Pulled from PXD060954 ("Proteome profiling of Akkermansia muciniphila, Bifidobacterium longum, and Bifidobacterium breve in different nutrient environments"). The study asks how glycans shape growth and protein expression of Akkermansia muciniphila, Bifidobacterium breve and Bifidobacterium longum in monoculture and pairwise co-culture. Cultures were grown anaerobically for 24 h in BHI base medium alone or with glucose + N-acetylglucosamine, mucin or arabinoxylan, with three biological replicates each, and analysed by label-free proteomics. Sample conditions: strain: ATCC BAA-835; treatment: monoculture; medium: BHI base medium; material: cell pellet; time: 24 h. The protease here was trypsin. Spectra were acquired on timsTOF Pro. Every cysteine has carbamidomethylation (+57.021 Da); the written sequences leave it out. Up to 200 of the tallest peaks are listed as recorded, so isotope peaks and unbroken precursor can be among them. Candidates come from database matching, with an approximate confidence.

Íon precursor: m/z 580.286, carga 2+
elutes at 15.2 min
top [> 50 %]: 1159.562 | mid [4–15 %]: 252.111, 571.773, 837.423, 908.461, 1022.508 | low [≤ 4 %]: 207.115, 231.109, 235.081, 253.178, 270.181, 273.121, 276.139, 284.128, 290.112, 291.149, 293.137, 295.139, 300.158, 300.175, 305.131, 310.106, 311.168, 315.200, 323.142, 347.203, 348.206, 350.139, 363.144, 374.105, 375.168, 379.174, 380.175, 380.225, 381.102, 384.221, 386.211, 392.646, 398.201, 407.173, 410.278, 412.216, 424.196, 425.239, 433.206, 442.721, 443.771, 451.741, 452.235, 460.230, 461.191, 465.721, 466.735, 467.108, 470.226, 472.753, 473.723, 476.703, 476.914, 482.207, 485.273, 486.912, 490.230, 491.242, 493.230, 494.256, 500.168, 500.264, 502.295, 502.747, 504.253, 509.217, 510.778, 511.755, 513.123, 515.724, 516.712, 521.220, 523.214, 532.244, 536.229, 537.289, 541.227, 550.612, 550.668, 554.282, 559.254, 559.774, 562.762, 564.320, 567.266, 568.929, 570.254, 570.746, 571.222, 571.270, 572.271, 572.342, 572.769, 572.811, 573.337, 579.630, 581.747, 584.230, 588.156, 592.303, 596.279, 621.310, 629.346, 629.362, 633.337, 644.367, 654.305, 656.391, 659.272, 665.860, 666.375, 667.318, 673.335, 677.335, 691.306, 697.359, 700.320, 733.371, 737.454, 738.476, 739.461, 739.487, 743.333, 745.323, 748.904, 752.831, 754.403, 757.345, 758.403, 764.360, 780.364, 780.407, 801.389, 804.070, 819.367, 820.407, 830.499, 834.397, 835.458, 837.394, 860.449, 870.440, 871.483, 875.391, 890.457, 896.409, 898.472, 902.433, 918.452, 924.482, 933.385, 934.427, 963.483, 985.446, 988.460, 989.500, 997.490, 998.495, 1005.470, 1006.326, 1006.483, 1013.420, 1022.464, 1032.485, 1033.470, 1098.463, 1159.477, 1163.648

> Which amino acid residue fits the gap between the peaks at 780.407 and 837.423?
The observed gap, 57.016, agrees with the residue mass of glycine (G), 57.021.

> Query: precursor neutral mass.
Applying (m/z − 1.00728) × 2 yields 1158.557 Da.

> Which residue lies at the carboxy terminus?
R, that is, arginine.

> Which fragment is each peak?
b(2)-NH3 235.08, b(2) 252.11, y(2)-NH3 273.12, b(3)-H2O 305.13, b(3) 323.14, b(4)-NH3 363.14, b(7)++ 379.17, int. AGFM 407.17, y(4)-NH3 485.27, b(9)++ 493.23, y(4) 502.30, y(9)-H2O++ 502.75, b(5)-H2O 509.22, y(9)++ 511.76, precursor-H2O++ 571.27, precursor-NH3++ 571.77, precursor-NH3++ iso1 572.27, precursor-NH3++ iso2 572.77, y(5) 633.34, b(7) 757.35, y(6) 780.41, y(7)-NH3 820.41, y(7) 837.42, b(8) 870.44, y(8)-H2O 890.46, y(8) 908.46, b(9) 985.45, y(9)-NH3 1005.47, y(9) 1022.51, precursor 1159.56

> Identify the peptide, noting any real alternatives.
1. HNAGFMVLDR - 0.99

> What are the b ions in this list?
b2, b3, b7, b8 and b9.

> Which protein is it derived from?
Peptidyl-tRNA hydrolase (pth, B2UPQ2), residues 23 to 32.

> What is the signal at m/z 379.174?
Ion b(7)++ is the peak at m/z 379.174: the first 7 residues (HNAGFMV), charge 2+.